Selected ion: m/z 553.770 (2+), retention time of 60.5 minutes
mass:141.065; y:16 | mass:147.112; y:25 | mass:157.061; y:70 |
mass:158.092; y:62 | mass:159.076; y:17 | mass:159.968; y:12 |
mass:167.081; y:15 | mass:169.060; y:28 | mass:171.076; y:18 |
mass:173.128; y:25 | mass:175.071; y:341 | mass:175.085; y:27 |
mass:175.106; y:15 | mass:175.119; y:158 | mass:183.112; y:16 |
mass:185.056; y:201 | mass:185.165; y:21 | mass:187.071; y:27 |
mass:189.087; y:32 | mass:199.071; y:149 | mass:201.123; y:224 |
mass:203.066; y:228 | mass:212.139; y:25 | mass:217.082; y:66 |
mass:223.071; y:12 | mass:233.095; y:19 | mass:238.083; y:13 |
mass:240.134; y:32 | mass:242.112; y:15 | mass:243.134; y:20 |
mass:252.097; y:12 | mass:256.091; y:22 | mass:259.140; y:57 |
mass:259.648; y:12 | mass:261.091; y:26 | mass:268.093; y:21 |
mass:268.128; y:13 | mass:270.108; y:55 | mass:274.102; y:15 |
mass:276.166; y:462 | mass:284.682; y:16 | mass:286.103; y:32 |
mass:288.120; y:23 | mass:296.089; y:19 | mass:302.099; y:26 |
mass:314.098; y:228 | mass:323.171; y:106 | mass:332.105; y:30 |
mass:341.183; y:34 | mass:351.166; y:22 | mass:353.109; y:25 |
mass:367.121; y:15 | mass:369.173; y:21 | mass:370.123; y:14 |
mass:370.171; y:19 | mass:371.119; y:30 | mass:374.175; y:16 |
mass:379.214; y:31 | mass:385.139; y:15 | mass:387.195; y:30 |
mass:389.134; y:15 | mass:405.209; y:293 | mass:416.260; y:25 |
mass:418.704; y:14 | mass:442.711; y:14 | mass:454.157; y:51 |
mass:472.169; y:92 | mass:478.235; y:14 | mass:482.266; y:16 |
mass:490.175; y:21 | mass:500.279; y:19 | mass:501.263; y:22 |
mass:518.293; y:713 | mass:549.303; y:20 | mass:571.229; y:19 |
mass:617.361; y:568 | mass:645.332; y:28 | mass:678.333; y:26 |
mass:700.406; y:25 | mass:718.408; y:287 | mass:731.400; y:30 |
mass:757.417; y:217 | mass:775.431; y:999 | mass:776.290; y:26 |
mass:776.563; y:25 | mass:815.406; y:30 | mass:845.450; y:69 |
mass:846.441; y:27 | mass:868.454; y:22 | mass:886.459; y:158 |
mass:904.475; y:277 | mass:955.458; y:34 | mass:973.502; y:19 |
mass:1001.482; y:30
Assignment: DSEGTVLETR
Assignment confidence: secure
Share of listed intensity explained: 83%; Backbone bonds with an ion: 8 of 9; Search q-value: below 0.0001; Protein match: Peptidase C39-like domain-containing protein (B9G79_13360, A0A1Z3NAL1); Taxon: Bdellovibrio bacteriovorus; Precursor neutral mass: 1105.525 Da; Residues the ladder does not order: D1-S2
Identified fragments: 175.119 -> y1 | 276.166 -> y2 | 405.209 -> y3 | 518.293 -> y4 | 617.361 -> y5 | 718.408 -> y6 | 775.431 -> y7 | 904.475 -> y8 | 203.066 -> b2 | 332.105 -> b3 | 389.134 -> b4 | 490.175 -> b5 | 158.092 -> y1-NH3 | 259.140 -> y2-NH3 | 387.195 -> y3-H2O | 500.279 -> y4-H2O | 501.263 -> y4-NH3 | 757.417 -> y7-H2O | 379.214 -> y7-H2O(2+) | 886.459 -> y8-H2O | 973.502 -> y9-H2O | 185.056 -> b2-H2O | 314.098 -> b3-H2O | 371.119 -> b4-H2O | 472.169 -> b5-H2O | 175.071 -> a2 | 141.065 -> internal-GT-H2O | 159.076 -> internal-GT | 169.060 -> internal-EG-H2O | 173.128 -> internal-TV-CO | 183.112 -> internal-TV-H2O | 187.071 -> internal-EG | 189.087 -> internal-SE-CO | 199.071 -> internal-SE-H2O | 201.123 -> internal-TV | 217.082 -> internal-SE | 243.134 -> internal-LE | 256.091 -> internal-SEG-H2O | 270.108 -> internal-EGT-H2O | 274.102 -> internal-SEG | 288.120 -> internal-EGT

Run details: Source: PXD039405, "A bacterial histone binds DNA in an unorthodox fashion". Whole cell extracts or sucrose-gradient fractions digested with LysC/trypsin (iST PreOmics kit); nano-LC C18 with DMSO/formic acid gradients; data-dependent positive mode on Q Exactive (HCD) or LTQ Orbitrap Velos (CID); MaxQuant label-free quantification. Sample conditions: organism: Bdellovibrio bacteriovorus; material: cells; extract: whole cell extract; method: Q Exactive, HCD, 120 min gradient. Proteins were cut into peptides with trypsin. The fragmentation method was HCD.